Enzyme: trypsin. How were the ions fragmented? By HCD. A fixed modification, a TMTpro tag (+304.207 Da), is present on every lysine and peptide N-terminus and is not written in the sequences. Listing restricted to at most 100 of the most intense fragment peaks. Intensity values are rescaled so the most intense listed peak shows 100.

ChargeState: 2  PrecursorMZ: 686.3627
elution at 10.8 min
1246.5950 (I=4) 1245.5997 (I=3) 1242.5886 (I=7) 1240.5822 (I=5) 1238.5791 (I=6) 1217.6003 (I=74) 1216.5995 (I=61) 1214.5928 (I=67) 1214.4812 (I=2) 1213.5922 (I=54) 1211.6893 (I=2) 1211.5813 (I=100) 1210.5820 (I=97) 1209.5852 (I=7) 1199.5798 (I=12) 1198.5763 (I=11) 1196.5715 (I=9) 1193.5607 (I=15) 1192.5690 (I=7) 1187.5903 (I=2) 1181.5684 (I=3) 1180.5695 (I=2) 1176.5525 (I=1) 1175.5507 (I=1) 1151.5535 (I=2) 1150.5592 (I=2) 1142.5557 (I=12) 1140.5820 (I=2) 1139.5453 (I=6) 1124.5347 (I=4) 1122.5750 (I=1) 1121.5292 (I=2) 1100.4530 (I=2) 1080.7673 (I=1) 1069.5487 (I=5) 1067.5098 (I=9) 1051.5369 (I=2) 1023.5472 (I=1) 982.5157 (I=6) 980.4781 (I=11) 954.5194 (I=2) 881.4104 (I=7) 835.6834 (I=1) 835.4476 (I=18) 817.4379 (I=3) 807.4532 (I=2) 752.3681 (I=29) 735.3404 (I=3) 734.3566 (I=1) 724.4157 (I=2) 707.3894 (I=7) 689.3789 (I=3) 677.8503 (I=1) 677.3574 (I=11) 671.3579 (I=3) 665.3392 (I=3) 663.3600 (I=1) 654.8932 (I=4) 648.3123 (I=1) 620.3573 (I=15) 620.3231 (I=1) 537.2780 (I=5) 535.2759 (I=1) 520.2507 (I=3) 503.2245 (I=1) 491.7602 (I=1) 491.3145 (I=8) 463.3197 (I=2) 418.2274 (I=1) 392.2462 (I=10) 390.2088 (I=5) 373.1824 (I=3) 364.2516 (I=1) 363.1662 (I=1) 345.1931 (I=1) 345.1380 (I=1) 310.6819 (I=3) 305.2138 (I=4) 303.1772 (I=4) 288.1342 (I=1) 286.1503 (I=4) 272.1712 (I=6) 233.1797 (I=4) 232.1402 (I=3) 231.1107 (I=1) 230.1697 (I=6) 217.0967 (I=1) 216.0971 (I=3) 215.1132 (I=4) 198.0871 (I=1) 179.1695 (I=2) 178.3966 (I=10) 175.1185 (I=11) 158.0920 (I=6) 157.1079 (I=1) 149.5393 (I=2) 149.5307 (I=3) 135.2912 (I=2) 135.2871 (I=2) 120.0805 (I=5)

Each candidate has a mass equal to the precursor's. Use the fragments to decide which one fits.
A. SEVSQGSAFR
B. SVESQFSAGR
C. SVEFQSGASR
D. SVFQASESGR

Select B (SVESQFSAGR). b and y ion matches: 9 for A, 17 for B, 9 for C and 8 for D.

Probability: 0.99
Fragment matches: 120.08: imm(F); 157.11: y_1-H2O; 158.09: y_1-NH3; 175.12: y_1; 198.09: internal-SAG-H2O; 215.11: y_2-NH3; 216.10: internal-SAG; 232.14: y_2; 286.15: y_3-NH3; 303.18: y_3; 305.21: cleaved tag; 345.14: internal-ESQ; 363.17: internal-SQF; 364.25: a_1; 373.18: y_4-NH3; 390.21: y_4; 392.25: b_1; 463.32: a_2; 491.31: b_2; 520.25: y_5-NH3; 537.28: y_5; 620.36: b_3; 648.31: y_6-NH3; 665.34: y_6; 677.36: parent-H2O^2; 677.85: parent-NH3^2; 689.38: b_4-H2O; 707.39: b_4; 734.36: y_7-H2O; 735.34: y_7-NH3; 752.37: y_7; 807.45: a_5; 817.44: b_5-H2O; 835.45: b_5; 881.41: y_8; 954.52: a_6; 980.48: y_9; 982.52: b_6; 1051.54: b_7-H2O; 1069.55: b_7; 1122.58: b_8-H2O; 1140.58: b_8; 1180.57: b_9-NH3; 1181.57: b_9-NH3 13C